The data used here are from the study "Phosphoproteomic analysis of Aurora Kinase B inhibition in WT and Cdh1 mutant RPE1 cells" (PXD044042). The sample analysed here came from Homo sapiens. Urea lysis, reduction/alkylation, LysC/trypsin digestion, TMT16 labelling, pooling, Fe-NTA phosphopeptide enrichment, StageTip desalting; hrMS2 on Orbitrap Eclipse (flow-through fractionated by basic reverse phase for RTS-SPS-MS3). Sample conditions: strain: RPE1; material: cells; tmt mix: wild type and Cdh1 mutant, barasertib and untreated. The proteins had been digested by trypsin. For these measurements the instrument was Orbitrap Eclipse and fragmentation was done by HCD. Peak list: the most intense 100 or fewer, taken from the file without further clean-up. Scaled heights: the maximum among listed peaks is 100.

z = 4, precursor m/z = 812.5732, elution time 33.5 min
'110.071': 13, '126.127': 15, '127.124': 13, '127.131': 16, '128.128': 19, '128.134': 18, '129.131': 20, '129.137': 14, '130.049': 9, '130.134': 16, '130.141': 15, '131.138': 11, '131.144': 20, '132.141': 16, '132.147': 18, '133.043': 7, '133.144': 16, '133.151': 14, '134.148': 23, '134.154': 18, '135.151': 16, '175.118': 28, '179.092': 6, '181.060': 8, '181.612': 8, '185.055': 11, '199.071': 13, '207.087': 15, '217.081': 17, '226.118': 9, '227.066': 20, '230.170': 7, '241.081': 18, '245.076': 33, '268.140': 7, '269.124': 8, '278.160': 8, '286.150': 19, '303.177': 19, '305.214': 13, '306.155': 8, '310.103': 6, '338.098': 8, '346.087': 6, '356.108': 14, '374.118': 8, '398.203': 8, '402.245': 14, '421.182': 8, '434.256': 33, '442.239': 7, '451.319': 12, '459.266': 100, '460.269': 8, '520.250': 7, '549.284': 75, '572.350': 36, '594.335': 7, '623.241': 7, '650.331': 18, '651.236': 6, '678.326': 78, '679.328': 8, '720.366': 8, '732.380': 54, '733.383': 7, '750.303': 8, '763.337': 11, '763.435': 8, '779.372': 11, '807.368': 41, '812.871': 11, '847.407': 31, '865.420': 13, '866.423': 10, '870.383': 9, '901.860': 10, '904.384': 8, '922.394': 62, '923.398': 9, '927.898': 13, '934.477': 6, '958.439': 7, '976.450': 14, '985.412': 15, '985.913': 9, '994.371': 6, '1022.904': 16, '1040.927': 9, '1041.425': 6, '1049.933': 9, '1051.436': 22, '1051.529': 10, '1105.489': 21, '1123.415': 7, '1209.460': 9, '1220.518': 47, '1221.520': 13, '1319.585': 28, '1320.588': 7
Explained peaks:
y1 +R 175.118
y2 +Q 303.177
y3 +V 402.245
y4 +G 459.266
y5 +L 572.350
y6 +C[+57.0215] 732.380
y7 +D 847.407
y8 +E 976.450
y9 +E 1105.489
y10 +D 1220.518
y11 +V 1319.585
b1 +[+304.2071]-E 434.256
b2 +D 549.284
b3 +E 678.326
b4 +E 807.368
b5 +D 922.394
b6 +E 1051.436
y2-17 286.150
y4-17 442.239
y8-18 958.439
y13-98^2 763.337
y15-98^2 870.383
y16-98^2 927.898
y17-98^2 985.412
y18-98^2 1049.933
b5-18 904.384
b15-98^2 1022.904
b18-98^2 1209.460
a3 650.331
a4 779.372
int. DE-28 217.081
int. DE-18 227.066
int. DE 245.076
int. DDD 346.087
int. DEE-18 356.108
int. DEE 374.118
immonium H 110.071
immonium C(cam) 133.043
cleaved tag 305.214
reporter ion 126.127
reporter ion 127.124
reporter ion 127.131
reporter ion 128.128
reporter ion 128.134
reporter ion 129.131
reporter ion 129.137
reporter ion 130.134
reporter ion 130.141
reporter ion 131.138
reporter ion 131.144
reporter ion 132.141
reporter ion 132.147
reporter ion 133.144
reporter ion 133.151
reporter ion 134.148
reporter ion 134.154
reporter ion 135.151
y4 M+1 460.269
b3 M+1 679.328
y6 M+1 733.383
b5 M+1 923.398
y17-98^2 M+1 985.913
y10 M+1 1221.520
y11 M+1 1320.588
Call: [+304.2071]-EDEEDEEDDDVS[+79.9663]HVDEEDC[+57.0215]LGVQR, 0.99
PTMs: a TMTpro tag on the N-terminus, phosphorylation on S12 and carbamidomethylation on C19
Chemical formula: C119[13C]7H193N32[15N]2O62PS
Theoretical neutral mass: 3246.2628 Da
Precursor mass error: +0.3 ppm
Matched intensity: 81%
Bond coverage: 17 of 23
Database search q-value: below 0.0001
From protein: Peroxisomal membrane protein PEX14 (PEX14, O75381)
Precursor neutral mass: 3246.264 Da
Order not fixed by the main ion series: E7-H13